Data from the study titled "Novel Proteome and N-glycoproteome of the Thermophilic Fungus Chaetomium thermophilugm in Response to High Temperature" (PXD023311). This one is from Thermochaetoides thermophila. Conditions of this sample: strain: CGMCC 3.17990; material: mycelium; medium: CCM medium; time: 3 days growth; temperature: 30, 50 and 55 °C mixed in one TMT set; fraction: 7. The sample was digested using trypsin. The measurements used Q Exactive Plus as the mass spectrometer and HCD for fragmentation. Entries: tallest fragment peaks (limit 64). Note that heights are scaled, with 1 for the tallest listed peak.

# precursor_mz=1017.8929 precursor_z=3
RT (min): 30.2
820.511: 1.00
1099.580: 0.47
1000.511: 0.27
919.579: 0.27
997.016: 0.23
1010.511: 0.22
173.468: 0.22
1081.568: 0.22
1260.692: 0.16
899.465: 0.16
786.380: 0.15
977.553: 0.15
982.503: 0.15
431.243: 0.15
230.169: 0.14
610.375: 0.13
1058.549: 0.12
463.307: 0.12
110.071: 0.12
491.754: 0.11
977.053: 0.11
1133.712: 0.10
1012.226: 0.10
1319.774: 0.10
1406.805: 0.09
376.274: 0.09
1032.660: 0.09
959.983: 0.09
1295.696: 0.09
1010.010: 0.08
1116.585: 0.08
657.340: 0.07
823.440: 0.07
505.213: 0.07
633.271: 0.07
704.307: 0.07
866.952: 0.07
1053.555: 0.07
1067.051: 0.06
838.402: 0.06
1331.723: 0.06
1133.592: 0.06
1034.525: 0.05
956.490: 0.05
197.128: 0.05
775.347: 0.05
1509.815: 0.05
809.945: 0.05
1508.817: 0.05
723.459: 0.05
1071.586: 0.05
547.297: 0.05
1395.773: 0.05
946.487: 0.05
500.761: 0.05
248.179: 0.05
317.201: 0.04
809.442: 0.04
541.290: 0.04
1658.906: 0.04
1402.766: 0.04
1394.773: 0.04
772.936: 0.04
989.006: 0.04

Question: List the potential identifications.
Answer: [TMT6plex]-SNPQ[Deamidated]ELTVPVVGGHSGETIVPLFSK[TMT6plex]
Confidence in the match: 0.90
Alternative assignments: [TMT6plex]-SN[Deamidated]PQELTVPVVGGHSGETIVPLFSK[TMT6plex] 0.05
These differ only in where the modification sits.

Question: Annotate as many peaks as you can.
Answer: 376.274 (y1) | 463.307 (y2) | 610.375 (y3) | 723.459 (y4) | 820.511 (y5) | 919.579 (y6) | 1032.660 (y7) | 1133.712 (y8) | 1319.774 (y10) | 1406.805 (y11) | 977.053 (y17++) | 317.201 (b1) | 431.243 (b2) | 657.340 (b4) | 786.380 (b5) | 899.465 (b6) | 1000.511 (b7) | 1099.580 (b8) | 1295.696 (b10) | 1394.773 (b11) | 1508.817 (b13) | 823.440 (b14++) | 866.952 (b15++) | 959.983 (b17++) | 1010.511 (b18++) | 1067.051 (b19++) | 1116.585 (b20++) | 982.503 (b7-H2O) | 1081.568 (b8-H2O) | 1058.549 (b19-NH3++) | 1071.586 (a8) | 1012.226 (precursor-NH3+++) | 197.128 (int. VP) | 547.297 (int. PVVGGH) | 110.071 (immonium H) | 230.169 (whole tag) | 977.553 (y17++ iso1) | 1395.773 (b11 iso1) | 1509.815 (b13 iso1)

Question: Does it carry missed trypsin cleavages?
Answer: No site was missed.

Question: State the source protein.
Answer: Malate dehydrogenase (CTHT_0070260, G0SHJ7, Chaetomium thermophilum), residues 166 to 190.

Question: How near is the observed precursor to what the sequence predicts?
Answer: The deviation from the calculated m/z of 1017.8971 is -4.1 ppm.